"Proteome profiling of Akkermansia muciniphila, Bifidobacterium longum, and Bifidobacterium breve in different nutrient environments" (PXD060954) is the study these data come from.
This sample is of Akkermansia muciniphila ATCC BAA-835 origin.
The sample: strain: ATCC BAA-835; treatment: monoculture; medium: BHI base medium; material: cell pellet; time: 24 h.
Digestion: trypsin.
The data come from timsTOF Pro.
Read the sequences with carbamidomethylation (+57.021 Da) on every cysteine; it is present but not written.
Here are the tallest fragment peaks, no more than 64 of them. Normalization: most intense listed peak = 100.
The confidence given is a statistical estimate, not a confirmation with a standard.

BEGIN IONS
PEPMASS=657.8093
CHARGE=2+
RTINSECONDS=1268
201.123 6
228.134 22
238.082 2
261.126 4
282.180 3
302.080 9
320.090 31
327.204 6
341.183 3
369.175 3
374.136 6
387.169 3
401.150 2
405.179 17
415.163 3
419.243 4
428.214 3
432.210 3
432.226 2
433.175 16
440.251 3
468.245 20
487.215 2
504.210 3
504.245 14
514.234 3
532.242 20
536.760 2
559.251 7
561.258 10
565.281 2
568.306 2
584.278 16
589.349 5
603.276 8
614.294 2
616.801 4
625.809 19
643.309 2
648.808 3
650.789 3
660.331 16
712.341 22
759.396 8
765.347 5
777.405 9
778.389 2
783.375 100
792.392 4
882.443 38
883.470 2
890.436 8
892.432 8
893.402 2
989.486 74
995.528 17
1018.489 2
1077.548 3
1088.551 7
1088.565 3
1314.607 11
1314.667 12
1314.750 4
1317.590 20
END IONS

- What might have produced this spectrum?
  - N[Deamidated]GM[Oxidation]LVAQDFFR, probability 0.98

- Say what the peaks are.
  584.278 y4
712.341 y5
783.375 y6
882.443 y7
995.528 y8
320.090 b3
433.175 b4
532.242 b5
603.276 b6
302.080 b3-H2O
369.175 b4-CH4SO
415.163 b4-H2O
468.245 b5-CH4SO
514.234 b5-H2O
405.179 a4
504.245 a5
625.809 p-CH4SO^2
648.808 p-H2O^2
1314.607 p
261.126 internal M[Oxidation]L

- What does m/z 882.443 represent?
  m/z 882.443 represents y7, namely the last 7 residues (VAQDFFR), charge 1+.

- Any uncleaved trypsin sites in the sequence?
  The peptide contains none.